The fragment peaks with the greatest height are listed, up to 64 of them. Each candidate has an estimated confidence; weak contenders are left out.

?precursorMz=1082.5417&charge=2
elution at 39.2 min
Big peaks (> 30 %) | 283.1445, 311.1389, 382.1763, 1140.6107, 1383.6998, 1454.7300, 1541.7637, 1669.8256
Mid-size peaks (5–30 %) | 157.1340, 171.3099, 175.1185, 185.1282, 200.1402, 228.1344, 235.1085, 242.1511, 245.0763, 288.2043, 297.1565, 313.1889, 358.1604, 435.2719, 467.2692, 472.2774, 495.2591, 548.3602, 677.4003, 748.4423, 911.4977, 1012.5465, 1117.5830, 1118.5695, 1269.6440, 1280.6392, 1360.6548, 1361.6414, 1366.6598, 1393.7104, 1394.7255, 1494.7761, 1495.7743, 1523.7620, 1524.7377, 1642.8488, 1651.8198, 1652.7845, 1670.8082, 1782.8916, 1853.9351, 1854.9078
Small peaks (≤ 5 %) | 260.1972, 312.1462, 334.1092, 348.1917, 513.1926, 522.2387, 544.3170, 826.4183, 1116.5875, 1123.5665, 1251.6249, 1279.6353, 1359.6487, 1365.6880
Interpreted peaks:
175.1185: y1 +R
288.2043: y2 +I
435.2719: y3 +F
548.3602: y4 +L
677.4003: y5 +E
748.4423: y6 +A
911.4977: y7 +Y
1012.5465: y8 +T
1140.6107: y9 +Q
1269.6440: y10 +E
1383.6998: y11 +N
1454.7300: y12 +A
1541.7637: y13 +S
1669.8256: y14 +Q
1782.8916: y15 +L
1853.9351: y16 +A
311.1389: b2 +FY
382.1763: b3 +A
495.2591: b4 +L
1123.5665: y9-17
1251.6249: y10-18
1365.6880: y11-18
1366.6598: y11-17
1523.7620: y13-18
1524.7377: y13-17
1651.8198: y14-18
1652.7845: y14-17
826.4183: y14-18(2+)
283.1445: a2
467.2692: a4
157.1340: AL-28 internal
185.1282: AL internal
235.1085: YA internal
242.1511: LQ internal
313.1889: ALQ internal
348.1917: YAL internal
Call: FYALQSANEQTYAELFIR 0.99
Modifications: none
Formula: C100H146N24O30
Theoretical neutral mass: 2163.0637 Da
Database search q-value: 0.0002
Observed mass: 2163.069 Da

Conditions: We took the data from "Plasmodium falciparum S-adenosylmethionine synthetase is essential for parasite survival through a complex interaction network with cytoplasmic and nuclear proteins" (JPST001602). Conditions of this sample: organism: Plasmodium falciparum; strain: NF54; extract: streptavidin pull-down of biotinylated proteins; method: nanoLC-MS/MS Orbitrap Exploris 480 DDA positive mode. Proteolysis was carried out with trypsin. Fragmentation was done with HCD.